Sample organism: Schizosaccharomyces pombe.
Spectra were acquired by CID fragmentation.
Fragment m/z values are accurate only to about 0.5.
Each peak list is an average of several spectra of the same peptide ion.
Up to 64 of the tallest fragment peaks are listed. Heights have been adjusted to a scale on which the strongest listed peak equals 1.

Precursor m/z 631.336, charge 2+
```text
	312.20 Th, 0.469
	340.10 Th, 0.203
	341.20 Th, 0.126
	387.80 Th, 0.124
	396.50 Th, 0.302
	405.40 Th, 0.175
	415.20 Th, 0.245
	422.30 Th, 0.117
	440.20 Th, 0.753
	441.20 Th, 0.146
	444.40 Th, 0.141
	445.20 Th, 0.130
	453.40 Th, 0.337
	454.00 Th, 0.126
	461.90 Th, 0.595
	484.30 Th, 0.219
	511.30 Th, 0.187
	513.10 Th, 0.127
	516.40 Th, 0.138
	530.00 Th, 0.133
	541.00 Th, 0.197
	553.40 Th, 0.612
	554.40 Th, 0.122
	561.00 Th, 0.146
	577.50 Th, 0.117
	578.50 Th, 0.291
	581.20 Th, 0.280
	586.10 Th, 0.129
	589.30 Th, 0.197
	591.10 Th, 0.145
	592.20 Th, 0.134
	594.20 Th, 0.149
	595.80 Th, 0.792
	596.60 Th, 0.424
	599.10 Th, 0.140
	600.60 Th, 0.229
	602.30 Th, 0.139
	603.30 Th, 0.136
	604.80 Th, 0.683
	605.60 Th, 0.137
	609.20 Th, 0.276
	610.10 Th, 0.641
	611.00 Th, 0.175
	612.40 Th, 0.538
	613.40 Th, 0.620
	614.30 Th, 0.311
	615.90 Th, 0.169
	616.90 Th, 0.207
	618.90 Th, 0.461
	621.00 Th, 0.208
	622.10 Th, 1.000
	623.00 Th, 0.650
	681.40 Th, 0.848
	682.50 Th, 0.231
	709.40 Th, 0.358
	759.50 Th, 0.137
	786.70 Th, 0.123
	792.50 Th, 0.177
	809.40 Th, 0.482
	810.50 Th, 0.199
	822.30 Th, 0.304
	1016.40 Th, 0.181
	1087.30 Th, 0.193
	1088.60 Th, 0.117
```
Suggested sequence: Q[Gln->pyro-Glu]EVLQQIQHR
Estimated confidence: confident, 99%
Modified residues: cyclisation to pyroglutamate on Q1
Elemental formula: C54H88N18O17
Calculated mass: 1260.6575 Da
Cleavages seen: 6 of 9
Residues the ladder does not order: Q1-E2, Q8-R10
Fragment matches: 622.10 p-H2O++, 681.40 y5, 440.20 y3, 553.40 y4, 461.90 y7++, 809.40 y6, 312.20 y2 or a3, 709.40 b6, 453.40 b4, 822.30 b7, 581.20 b5, 682.50 y5 13C, 340.10 b3, 810.50 y6 13C, 511.30 y8++, 405.40 y6++, 441.20 y3 13C, 554.40 y4 13C, 422.30 y3-H2O